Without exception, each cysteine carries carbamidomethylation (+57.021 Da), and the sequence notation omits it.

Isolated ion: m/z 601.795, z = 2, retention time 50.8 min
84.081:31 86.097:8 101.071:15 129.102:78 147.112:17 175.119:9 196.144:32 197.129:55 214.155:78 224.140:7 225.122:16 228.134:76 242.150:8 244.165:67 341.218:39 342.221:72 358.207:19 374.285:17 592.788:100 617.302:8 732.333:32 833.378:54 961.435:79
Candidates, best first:
  QLGATDCVNPK (prob. 99%)
Chemical formula: C49H83N15O18S; Calculated mass: 1201.5761 Da; Intensity explained: 67%; Species: Pseudomonas putida; Neutral mass: 1201.575 Da; Stretches of unproven order: Q1-L2, G3-A4, C7-V8
Peak assignments:
84.081 31 immonium K-NH3
86.097 8 immonium L/I
101.071 15 a1
129.102 78 y1-H2O
147.112 17 y1
175.119 9 n/a
196.144 32 n/a
197.129 55 n/a
214.155 78 a2
224.140 7 b2-H2O
225.122 16 b2-NH3
228.134 76 n/a
242.150 8 b2
244.165 67 y2
341.218 39 n/a
342.221 72 n/a
358.207 19 y3
374.285 17 n/a
592.788 100 prec-H2O++
617.302 8 y5
732.333 32 y6
833.378 54 y7
961.435 79 y9

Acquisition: The sample originates from Pseudomonas putida KT2440. Sample details: strain: PaW85 (KT2440 isogenic); material: whole cells; genotype: wild type; medium: M9 glucose + casamino acids; time: mid-log phase. The proteins underwent trypsin digestion. For these measurements the instrument was LTQ Orbitrap XL.